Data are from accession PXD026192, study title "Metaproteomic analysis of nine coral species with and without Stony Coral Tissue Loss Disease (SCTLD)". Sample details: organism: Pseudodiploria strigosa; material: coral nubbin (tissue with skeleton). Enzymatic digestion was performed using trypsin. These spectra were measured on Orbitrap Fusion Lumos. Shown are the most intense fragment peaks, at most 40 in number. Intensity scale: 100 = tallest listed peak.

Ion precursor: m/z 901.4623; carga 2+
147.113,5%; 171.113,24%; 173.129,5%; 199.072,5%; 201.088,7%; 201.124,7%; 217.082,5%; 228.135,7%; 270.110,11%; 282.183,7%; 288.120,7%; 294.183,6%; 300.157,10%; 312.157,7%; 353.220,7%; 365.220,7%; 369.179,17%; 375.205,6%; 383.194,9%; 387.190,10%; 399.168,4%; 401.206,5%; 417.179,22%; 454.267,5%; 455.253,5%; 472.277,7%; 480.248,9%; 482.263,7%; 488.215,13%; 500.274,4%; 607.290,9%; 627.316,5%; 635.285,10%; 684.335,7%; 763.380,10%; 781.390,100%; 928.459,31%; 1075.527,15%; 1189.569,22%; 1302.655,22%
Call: VAESILNFFPGFDAFK [near certain]
Modified residues: none; Chemical formula: C88H124N18O23; Calculated monoisotopic mass: 1800.9087 Da; Cleavages seen: 14 of 15; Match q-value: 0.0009; Observed mass: 1800.910 Da
Assigned peaks: y7 at 781.390, y8 at 928.459, b2 at 171.113, y10 at 1189.569, y11 at 1302.655, internal-PGFD at 417.179, b4-H2O at 369.179, y9 at 1075.527, internal-PGFDA at 488.215, internal-AES-H2O at 270.110, b4 at 387.190, internal-PGFDAF at 635.285, b3 at 300.157, y7-H2O at 763.380, y4 at 480.248, y3 at 365.220, a5 at 472.277, internal-AES at 288.120, y6 at 684.335, internal-SI at 201.124, b5-H2O at 482.263, internal-LN at 228.135, internal-AE at 201.088, internal-LNF at 375.205, y2 at 294.183, y1 at 147.113, internal-ES-H2O at 199.072, y5 at 627.316, internal-SI-CO at 173.129, internal-ES at 217.082, internal-AESI at 401.206, b5 at 500.274